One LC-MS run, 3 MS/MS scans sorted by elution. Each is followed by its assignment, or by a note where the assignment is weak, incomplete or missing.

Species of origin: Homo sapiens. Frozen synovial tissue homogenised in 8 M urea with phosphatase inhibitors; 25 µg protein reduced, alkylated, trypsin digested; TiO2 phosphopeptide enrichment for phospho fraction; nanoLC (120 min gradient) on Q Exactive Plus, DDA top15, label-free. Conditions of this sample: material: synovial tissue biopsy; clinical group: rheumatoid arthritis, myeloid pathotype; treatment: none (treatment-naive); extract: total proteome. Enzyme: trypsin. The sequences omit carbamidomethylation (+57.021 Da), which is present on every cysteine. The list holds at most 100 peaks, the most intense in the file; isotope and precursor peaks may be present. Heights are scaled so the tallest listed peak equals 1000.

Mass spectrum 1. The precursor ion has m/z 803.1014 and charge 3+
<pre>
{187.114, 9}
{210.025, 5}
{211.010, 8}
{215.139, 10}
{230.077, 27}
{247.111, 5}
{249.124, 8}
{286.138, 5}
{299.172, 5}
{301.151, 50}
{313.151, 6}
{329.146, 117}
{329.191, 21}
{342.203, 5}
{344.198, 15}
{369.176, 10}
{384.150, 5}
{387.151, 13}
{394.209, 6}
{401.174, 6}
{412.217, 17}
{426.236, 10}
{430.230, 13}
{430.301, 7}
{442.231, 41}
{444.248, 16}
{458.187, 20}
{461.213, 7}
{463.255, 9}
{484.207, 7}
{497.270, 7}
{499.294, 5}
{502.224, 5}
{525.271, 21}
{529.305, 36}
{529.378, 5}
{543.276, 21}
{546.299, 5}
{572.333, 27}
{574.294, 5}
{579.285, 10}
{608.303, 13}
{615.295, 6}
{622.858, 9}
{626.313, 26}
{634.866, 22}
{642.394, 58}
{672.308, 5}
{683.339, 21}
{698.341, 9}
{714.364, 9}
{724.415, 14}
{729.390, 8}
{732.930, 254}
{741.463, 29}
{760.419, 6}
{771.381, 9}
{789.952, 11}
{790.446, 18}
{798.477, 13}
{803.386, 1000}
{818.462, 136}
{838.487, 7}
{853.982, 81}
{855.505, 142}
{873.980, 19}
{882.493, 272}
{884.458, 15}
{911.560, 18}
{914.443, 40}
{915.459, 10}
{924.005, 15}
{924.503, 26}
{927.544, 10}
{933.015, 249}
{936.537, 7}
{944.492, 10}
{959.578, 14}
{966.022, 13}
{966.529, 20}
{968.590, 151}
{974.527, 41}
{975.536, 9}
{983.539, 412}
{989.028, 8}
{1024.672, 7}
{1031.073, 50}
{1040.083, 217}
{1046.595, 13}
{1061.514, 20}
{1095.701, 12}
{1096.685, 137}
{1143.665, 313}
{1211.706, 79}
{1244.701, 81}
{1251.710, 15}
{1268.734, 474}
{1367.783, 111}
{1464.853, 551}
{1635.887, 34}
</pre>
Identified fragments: y3 +GPR = 329.191; y5 +TV = 529.305; y6 +I = 642.394; y7 +V = 741.463; y8 +N = 855.505; y9 +L = 968.590; y10 +K = 1096.685; y11 +D = 1211.706; y12 +G = 1268.734; y12++ = 634.866; y14 +PV = 1464.853; y14++ = 732.930; y15++ +N = 789.952; y16++ +G = 818.462; y17++ +A = 853.982; y18++ +G = 882.493; y19++ +T = 933.015; y20++ +T = 983.539; y21++ +L = 1040.083; b2 +[+43.0058]-AD = 230.077; b3 +V = 329.146; b4 +L = 442.231; b5 +T = 543.276; y12-NH3 = 1251.710; y14-NH3++ = 724.415; y18-NH3++ = 873.980; y19-H2O++ = 924.005; y19-NH3++ = 924.503; y20-H2O++ = 974.527; y21-H2O++ = 1031.073; b5-H2O = 525.271; b6-H2O = 626.313; b7-H2O = 683.339; a3 = 301.151; internal LT = 215.139; internal PVGD = 369.176; internal PVGDK = 497.270; y15++ iso1 = 790.446
Best candidate: [+43.0058]-ADVLTTGAGNPVGDKLNVITVGPR
Estimated probability: 0.80
Other contenders: none

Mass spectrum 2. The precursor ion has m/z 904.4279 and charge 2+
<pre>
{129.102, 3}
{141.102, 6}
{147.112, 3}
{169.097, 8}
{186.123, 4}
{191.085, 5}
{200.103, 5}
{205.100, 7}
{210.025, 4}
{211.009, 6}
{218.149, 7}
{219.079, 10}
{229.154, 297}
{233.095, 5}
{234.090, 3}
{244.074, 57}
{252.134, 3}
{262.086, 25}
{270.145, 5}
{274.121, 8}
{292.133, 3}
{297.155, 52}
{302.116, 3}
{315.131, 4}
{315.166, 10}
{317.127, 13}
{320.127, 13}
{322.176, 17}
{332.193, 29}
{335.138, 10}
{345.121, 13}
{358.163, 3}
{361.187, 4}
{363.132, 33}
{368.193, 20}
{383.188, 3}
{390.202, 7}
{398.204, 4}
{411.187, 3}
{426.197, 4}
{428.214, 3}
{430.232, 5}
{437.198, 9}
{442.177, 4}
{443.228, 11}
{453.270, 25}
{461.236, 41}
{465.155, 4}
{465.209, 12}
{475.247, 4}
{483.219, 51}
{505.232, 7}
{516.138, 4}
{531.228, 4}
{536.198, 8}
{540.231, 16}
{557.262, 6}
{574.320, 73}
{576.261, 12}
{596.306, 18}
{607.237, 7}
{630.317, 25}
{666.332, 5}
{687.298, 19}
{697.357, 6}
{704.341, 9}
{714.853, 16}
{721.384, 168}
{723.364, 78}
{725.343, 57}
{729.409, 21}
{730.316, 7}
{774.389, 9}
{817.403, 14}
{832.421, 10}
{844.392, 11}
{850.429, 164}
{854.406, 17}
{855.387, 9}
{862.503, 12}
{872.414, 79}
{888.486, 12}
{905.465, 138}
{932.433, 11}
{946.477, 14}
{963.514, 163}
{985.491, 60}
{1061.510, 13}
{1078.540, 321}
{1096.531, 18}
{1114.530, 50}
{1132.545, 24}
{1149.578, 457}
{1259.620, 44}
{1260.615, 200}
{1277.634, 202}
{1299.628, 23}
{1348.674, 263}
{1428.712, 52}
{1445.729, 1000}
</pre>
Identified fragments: y1 +K = 147.112; y2 +A = 218.149; y3 +N = 332.193; y4 +E = 461.236; y5 +L = 574.320; y6 +F = 721.384; y7 +E = 850.429; y8 +L = 963.514; y9 +D = 1078.540; y10 +A = 1149.578; y11 +Q = 1277.634; y12 +A = 1348.674; y13 +P = 1445.729; y13++ = 723.364; b2 +[+43.0058]-SM = 262.086; b3 +T = 363.132; b5 +PA = 531.228; b7 +QA = 730.316; y1-H2O = 129.102; y3-NH3 = 315.166; y4-H2O = 443.228; y7-H2O = 832.421; y9-NH3 = 1061.510; y10-NH3 = 1132.545; y11-H2O = 1259.620; y11-NH3 = 1260.615; y11-H2O++ = 630.317; y12-NH3++ = 666.332; y13-NH3++ = 714.853; b2-H2O = 244.074; b3-H2O = 345.121; b4-H2O = 442.177; a2 = 234.090; a3 = 335.138; internal PA-CO = 141.102; internal PA = 169.097; internal AQ = 200.103; internal MT-CO = 205.100; internal MT = 233.095; internal TPA-H2O = 252.134; internal TPA = 270.145; internal PAQ = 297.155; internal QAD = 315.131; internal DLE = 358.163; internal PAQA = 368.193; internal LEF = 390.202; internal TPAQ = 398.204; internal QADL = 428.214; internal PAQAD = 483.219; internal DLEF = 505.232; internal PAQADL = 596.306
Best candidate: [+43.0058]-SMTPAQADLEFLENAK
Estimated probability: 0.90
Other contenders: none
Elemental formula: C77H122N20O28S; Theoretical neutral mass: 1806.8458 Da; Stretches of unproven order: S1-M2

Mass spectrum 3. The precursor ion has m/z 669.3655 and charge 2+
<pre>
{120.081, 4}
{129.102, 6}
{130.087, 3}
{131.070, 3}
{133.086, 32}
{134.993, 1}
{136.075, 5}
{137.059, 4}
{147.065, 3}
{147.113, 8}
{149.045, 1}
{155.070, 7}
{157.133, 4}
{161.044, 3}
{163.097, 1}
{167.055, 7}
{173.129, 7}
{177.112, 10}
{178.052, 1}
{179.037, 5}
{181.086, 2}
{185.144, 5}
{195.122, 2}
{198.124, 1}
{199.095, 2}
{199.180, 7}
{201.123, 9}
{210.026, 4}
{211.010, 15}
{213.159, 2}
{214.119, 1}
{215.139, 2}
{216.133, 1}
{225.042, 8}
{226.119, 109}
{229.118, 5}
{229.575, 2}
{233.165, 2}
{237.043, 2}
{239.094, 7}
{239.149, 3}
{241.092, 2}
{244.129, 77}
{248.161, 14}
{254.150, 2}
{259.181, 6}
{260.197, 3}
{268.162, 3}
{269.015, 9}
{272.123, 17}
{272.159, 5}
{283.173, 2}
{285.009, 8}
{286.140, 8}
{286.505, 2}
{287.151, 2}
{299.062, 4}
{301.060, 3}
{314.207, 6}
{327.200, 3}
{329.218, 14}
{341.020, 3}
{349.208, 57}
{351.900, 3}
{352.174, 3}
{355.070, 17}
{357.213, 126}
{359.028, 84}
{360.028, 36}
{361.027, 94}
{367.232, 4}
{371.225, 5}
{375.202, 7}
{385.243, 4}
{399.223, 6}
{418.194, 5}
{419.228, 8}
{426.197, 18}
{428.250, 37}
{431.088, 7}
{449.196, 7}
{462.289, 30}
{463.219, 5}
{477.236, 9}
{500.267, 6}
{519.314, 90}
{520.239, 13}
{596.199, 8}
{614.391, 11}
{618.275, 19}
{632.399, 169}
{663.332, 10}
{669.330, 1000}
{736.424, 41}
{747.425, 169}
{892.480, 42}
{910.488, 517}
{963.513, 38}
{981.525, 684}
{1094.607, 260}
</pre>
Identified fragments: y1 +K = 147.113; y2 +T = 248.161; y3 +T = 349.208; y4 +L = 462.289; y5 +G = 519.314; y6 +L = 632.399; y7 +D = 747.425; y8 +Y = 910.488; y9 +A = 981.525; y10 +L = 1094.607; b2 +[+43.0058]-SL = 244.129; b3 +L = 357.213; b4 +A = 428.250; y1-H2O = 129.102; y1-NH3 = 130.087; y6-H2O = 614.391; y8-H2O = 892.480; y9-H2O = 963.513; b2-H2O = 226.119; a2 = 216.133; a3 = 329.218; internal DL-CO = 201.123; internal LT = 215.139; internal DL = 229.118; internal GLT-H2O = 254.150; internal GLT = 272.159; internal DLG = 286.140; internal LGLT = 385.243; internal DLGL = 399.223; internal LAYD = 463.219; imm(Y) = 136.075
Best candidate: [+43.0058]-SLLAYDLGLTTK
Estimated probability: 0.85
Other contenders: none
Elemental formula: C60H100N14O20; Theoretical neutral mass: 1336.7238 Da; Stretches of unproven order: S1-L2